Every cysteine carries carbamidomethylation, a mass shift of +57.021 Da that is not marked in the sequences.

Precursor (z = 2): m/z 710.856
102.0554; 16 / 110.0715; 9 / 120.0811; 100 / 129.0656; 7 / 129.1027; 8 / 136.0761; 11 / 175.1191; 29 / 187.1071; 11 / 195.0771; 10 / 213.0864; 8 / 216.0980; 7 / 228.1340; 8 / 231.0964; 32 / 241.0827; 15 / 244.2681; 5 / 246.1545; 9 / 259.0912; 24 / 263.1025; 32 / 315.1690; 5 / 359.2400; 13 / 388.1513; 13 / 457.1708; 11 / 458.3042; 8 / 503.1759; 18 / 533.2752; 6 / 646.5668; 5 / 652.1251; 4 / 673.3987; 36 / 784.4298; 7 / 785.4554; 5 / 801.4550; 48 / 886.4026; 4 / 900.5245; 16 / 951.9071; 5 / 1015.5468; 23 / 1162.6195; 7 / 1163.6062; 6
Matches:
- EEFDVQSQVLAR - almost certain, 99%
Modifications: none
Formula: C61H97N17O22
Monoisotopic mass: 1419.6994 Da
Bonds covered: 9 of 11
Measured neutral mass: 1419.697 Da
Order not shown by the fragments: S7-Q8
Fragment ions:
mz,ion
120.0811,imm. F
801.4550,y7
673.3987,y6
263.1025,int FD
231.0964,a2
175.1191,y1
259.0912,b2
1015.5468,y9
503.1759,b4-H2O
102.0554,a1
900.5245,y8
241.0827,b2-H2O
359.2400,y3
388.1513,b3-H2O
246.1545,y2
458.3042,y4
228.1340,int VQ
1162.6195,y10
784.4298,y7-NH3
216.0980,int QS

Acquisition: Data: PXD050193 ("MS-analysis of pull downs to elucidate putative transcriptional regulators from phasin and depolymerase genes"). The biological source of the sample is Cupriavidus necator H16. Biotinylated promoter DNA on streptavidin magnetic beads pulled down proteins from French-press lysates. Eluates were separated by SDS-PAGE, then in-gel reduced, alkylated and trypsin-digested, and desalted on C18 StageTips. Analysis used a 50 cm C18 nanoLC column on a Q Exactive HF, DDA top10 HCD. Sample details: strain: Re2058/pCB113 (derived from H16); material: promoter pull-down eluate from crude protein extract; medium: mineral salts medium with canola oil and urea; treatment: promoter DNA pull-down. Proteins were proteolysed with trypsin. The instrument used was Q Exactive HF. Fragments with a clear isotope pattern were recalculated as singly charged ions.